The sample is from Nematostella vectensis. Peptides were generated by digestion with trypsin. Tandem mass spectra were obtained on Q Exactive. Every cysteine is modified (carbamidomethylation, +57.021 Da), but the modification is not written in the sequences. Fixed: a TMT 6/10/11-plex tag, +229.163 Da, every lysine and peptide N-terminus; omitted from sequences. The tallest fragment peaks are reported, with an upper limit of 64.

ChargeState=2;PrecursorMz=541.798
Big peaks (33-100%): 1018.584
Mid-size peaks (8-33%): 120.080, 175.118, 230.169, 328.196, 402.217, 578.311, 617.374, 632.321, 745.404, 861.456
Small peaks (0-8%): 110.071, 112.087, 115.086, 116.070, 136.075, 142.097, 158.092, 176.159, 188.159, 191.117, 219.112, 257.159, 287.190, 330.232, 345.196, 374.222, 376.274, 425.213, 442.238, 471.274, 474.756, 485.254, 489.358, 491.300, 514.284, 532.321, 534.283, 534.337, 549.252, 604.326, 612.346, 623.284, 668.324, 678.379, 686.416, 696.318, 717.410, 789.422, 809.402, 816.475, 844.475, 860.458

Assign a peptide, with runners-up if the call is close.
GDM[+15.9949]FLVR
Assignment confidence: 99%

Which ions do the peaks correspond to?
y1+ 175.118
b5-CH4SO+ 745.404
b4-CH4SO+ 632.321
cleaved tag 230.169
y5-CH4SO+ 617.374
b2+ 402.217
imm(F) 120.080
a2+ 374.222
y1-NH3+ 158.092
b4+ 696.318
y2-NH3+ 257.159
b6-CH4SO+ 844.475
b3-CH4SO+ 485.254
b3+ 549.252
imm(R-NH3) 112.087
y4+ 534.337
b5+ 809.402
a4+ 668.324
b1+ 287.190

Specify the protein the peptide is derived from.
vesicle-fusing ATPase (NEMVEDRAFT_v1g190325, A7SJ61), residues 144 to 150.

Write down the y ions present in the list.
y1 and y4.